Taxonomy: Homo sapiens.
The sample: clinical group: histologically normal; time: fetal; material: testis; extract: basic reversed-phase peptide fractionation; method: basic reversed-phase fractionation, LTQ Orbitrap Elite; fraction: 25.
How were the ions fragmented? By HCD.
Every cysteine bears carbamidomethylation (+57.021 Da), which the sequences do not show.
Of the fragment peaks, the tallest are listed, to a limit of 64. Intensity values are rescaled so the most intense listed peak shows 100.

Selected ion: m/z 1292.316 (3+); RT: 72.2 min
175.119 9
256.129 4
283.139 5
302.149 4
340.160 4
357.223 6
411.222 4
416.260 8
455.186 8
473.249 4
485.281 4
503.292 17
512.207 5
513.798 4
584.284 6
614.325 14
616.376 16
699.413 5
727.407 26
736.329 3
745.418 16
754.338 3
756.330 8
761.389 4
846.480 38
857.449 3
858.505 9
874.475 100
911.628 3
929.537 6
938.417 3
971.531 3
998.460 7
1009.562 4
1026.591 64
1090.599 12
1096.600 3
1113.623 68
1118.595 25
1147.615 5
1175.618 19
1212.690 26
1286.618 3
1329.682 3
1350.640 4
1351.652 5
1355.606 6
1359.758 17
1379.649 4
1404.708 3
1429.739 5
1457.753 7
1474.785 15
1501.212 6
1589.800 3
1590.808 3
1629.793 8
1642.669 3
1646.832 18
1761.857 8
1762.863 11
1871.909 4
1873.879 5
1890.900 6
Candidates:
#1 LSRQELFPFGPGQGDLELEDGDDFVSPALELSGALR: 0.99
Mods: none
Elemental formula: C172H264N44O58
Bond coverage: 28 of 35
Observed mass: 3873.926 Da
Stretches of unproven order: L1-R3, P11-G12, G14-D15, L16-E17, G33-L35
Interpreted peaks:
874.475 b7
1113.623 y11
1026.591 y10
846.480 a7
727.407 b6
1212.690 y12
1118.595 b9
1175.618 b10
1646.832 y16
503.292 y5
1359.758 y13
616.376 y6
745.418 y7
1474.785 y14
614.325 b5
1090.599 a9
1762.863 y17 13C
858.505 y8
175.119 y1
1629.793 b15
416.260 y4
1761.857 y17
455.186 internal-PGQGD
1457.753 b13
1890.900 y18
584.284 internal-PFGPGQ
929.537 y9
357.223 b3
1501.212 y29(2+)
699.413 a6
283.139 internal-PGQ
1147.615 a10
1873.879 y18-17
1871.909 b17
485.281 b4
340.160 internal-GPGQ
411.222 internal-PALE
302.149 internal-PFG
513.798 y10(2+)
256.129 internal-SPA
1350.640 y26(2+)
1009.562 y10-17
1286.618 prec-17(3+)
1329.682 b12
1590.808 y15 13C
971.531 b8
857.449 b7-17
1589.800 y15
1096.600 y11-17